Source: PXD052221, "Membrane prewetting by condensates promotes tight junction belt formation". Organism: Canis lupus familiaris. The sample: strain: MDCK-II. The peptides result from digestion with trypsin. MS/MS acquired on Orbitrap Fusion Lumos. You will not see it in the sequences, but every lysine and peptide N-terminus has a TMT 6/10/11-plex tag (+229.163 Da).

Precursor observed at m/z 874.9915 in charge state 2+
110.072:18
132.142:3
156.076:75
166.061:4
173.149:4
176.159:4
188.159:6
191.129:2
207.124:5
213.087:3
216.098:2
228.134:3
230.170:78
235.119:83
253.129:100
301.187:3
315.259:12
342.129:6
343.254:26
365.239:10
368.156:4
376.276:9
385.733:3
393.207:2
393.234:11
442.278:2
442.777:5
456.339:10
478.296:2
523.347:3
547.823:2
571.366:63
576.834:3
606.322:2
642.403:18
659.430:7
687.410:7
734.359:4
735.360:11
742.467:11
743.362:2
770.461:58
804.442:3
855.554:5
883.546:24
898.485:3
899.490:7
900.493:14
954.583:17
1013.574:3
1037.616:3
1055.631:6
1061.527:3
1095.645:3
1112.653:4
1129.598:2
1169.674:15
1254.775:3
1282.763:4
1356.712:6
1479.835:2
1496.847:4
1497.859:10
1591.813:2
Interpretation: LLDAQLATGGIVDPH
Confidence in the match: 0.99
Lower-ranked matches: none
Elemental formula: C75[13C]4H130N19[15N]O24
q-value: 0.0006
Protein's organism: Canis lupus
Peptide ends: one end was not made by the enzyme
Stretches of unproven order: none
Peak labels: {"110.07": "imm. H", "156.08": "y1", "213.09": "int(DP)", "216.10": "int(TGG)", "228.13": "int(GGI)", "230.17": "tag ion", "235.12": "y2-H2O", "253.13": "y2", "315.26": "a1", "343.25": "b1", "368.16": "y3", "456.34": "b2", "571.37": "b3", "642.40": "b4", "742.47": "a5", "770.46": "b5", "855.55": "a6", "883.55": "b6", "954.58": "b7", "1037.62": "b8-H2O", "1055.63": "b8", "1112.65": "b9", "1169.67": "b10", "1282.76": "b11", "1479.84": "b13-NH3", "1496.85": "b13"}